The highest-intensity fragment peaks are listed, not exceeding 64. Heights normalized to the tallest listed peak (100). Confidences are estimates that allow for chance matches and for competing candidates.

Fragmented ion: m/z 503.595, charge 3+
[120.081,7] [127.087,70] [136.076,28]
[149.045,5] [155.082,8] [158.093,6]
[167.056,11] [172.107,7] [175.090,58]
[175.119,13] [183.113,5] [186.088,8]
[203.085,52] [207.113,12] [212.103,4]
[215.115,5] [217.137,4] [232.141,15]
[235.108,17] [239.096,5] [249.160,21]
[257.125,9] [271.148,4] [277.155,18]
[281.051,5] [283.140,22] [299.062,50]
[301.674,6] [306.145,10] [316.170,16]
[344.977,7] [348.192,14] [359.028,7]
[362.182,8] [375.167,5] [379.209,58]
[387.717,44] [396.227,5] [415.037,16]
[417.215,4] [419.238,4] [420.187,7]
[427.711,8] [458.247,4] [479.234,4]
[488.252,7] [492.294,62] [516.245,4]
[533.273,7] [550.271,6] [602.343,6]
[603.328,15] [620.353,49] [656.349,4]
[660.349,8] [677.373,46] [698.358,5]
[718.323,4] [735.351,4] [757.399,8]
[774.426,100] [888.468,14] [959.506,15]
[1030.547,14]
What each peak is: imm F = 120.081, int PG-CO = 127.087, imm Y = 136.076, int PG = 155.082, y(1)-NH3 = 158.093, a(2) = 175.090, y(1) = 175.119, int AN = 186.088, b(2) = 203.085, int YA-CO = 207.113, int NP = 212.103, y(2)-NH3 = 215.115, y(2) = 232.141, int YA = 235.108, int LY-CO = 249.160, int AAN = 257.125, int LY = 277.155, int ANP = 283.140, int YAA = 306.145, b(3) = 316.170, int LYA = 348.192, y(3)-NH3 = 362.182, y(3) = 379.209, y(7)++ = 387.717, int PGQL = 396.227, int YAAN = 420.187, b(4) = 479.234, y(4) = 492.294, b(5) = 550.271, y(5)-NH3 = 603.328, y(5) = 620.353, y(6)-NH3 = 660.349, y(6) = 677.373, b(7)-NH3 = 718.323, b(7) = 735.351, y(7)-NH3 = 757.399, y(7) = 774.426, y(8) = 888.468, y(9) = 959.506, y(10) = 1030.547
Matches: {"AMLYAANPGQLFGR": "99%"}
Molecular formula: C68H105N19O18S
Calculated mass: 1507.7606 Da
Matched intensity: 82%
Taxon: Homo sapiens
Observed mass: 1507.763 Da

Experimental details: The sample analysed here came from Homo sapiens. The peptide ions were fragmented by HCD.